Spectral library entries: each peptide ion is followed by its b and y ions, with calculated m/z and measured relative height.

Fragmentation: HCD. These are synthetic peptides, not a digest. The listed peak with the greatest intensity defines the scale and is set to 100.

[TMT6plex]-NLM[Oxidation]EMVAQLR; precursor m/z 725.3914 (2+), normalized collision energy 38
175.119	92	y1
288.203	12	y2
344.213	100	b1
416.262	9	y3
457.297	46	b2
487.299	18	y4
586.367	11	y5
604.333	4	b3
717.408	44	y6
733.375	26	b4
846.450	23	y7
864.416	23	b5
963.484	10	b6
1034.521	8	b7

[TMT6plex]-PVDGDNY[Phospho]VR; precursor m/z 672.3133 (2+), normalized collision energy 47
175.119	100	y1
274.187	15	y2
327.223	4	b1
426.291	21	b2
517.217	8	y3
541.318	42	b3
598.340	7	b4
631.260	66	y4
713.367	37	b5
746.287	3	y5
803.308	46	y6
827.410	30	b6
918.335	7	y7

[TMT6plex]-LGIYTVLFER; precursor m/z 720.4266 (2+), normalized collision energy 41
175.119	100	y1
304.162	11	y2
343.254	33	b1
400.276	52	b2
451.230	12	y3
513.360	54	b3
564.314	13	y4
663.382	10	y5
676.423	46	b4
764.430	10	y6
777.471	69	b5
876.539	37	b6
927.493	16	y7
989.623	16	b7
1040.578	5	y8
1097.599	31	y9
1136.692	2	b8

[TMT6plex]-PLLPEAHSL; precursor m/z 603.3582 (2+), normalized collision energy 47
110.071	100	H immonium
132.102	2	y1
219.134	2	y2
327.223	2	b1
356.193	3	y3
440.307	53	b2
553.391	48	b3
650.444	1	b4
779.486	13	b5
850.524	3	b6

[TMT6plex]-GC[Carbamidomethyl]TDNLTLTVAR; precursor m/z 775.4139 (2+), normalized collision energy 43
175.119	79	y1
246.156	17	y2
287.192	21	b1
345.224	14	y3
446.272	12	y4
447.222	21	b2
548.270	14	b3
559.356	10	y5
660.404	12	y6
663.297	80	b4
773.488	10	y7
777.340	100	b5
887.531	60	y8
890.424	38	b6
991.472	29	b7
1002.558	6	y9
1103.605	6	y10
1205.603	5	b9
1263.636	5	y11
1304.672	3	b10
1375.709	9	b11

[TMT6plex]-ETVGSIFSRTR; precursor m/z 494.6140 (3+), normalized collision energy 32
175.119	22	y1
276.167	7	y2
333.688	8	y5(2+)
359.213	10	b1
390.230	7	y6(2+)
432.268	5	y3
433.746	5	y7(2+)
460.260	31	b2
462.257	8	y8(2+)
511.791	5	y9(2+)
519.300	11	y4
559.329	19	b3
562.315	29	y10(2+)
603.838	12	b9(2+)
616.350	51	b4
654.361	20	b10(2+)
666.368	29	y5
703.382	100	b5
816.466	33	b6
866.484	5	y7
923.506	8	y8

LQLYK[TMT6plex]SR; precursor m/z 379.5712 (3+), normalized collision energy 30
175.119	32	y1
242.150	11	b2
262.151	3	y2
310.208	5	y3(2+)
391.740	25	y4(2+)
448.282	100	y5(2+)
512.311	45	y6(2+)
782.472	1	y4